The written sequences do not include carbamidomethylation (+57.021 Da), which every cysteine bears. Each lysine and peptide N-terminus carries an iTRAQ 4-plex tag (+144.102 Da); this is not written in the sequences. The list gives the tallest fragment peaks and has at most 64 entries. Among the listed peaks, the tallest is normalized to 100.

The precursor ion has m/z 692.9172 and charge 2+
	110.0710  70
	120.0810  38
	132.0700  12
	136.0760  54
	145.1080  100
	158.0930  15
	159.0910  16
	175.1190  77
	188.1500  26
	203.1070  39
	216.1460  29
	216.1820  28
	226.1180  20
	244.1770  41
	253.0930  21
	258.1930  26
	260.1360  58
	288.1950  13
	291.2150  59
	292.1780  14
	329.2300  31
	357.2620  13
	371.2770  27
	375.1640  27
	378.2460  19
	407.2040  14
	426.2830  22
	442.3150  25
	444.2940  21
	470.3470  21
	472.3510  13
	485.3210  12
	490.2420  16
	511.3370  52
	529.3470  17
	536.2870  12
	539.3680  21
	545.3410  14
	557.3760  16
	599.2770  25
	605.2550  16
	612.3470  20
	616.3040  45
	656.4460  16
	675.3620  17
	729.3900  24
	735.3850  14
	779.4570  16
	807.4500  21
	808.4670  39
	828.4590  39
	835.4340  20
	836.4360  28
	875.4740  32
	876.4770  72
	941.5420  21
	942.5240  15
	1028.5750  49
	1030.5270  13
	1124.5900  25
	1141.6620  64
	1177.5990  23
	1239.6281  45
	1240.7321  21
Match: VLSLVIPQSER, 0.99
Mods: only the fixed ones
Formula: C59[13C]3H109N16[15N]O18
Monoisotopic mass: 1383.8207 Da
Explained intensity: 34%
Cleavages seen: 7 of 10
From protein: Bridge-like lipid transfer protein family member 2 (Bltp2, Q5SYL3)
Organism: Mus musculus
Measured neutral mass: 1383.820 Da
Residues the ladder does not order: P7-E10
Labelled peaks: 145.1080: cleaved tag; 175.1190: y(1); 1141.6620: y(10); 1028.5750: y(9); 616.3040: y(5); 244.1770: b(1); 828.4590: y(7); 216.1820: a(1); 599.2770: y(5)-NH3; 729.3900: y(6); 426.2830: b(3)-H2O; 444.2940: b(3); 941.5420: y(8); 539.3680: b(4)-H2O; 656.4460: b(5); 557.3760: b(4); 158.0930: y(1)-NH3; 357.2620: b(2)

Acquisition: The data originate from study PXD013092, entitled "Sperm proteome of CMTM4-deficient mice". This sample is of Mus musculus origin. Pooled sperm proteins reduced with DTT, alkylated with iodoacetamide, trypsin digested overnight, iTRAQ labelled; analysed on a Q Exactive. Conditions of this sample: material: sperm; itraq mix: Cmtm4 knockout and wild type. The peptides result from digestion with trypsin. Instrument used: Q Exactive.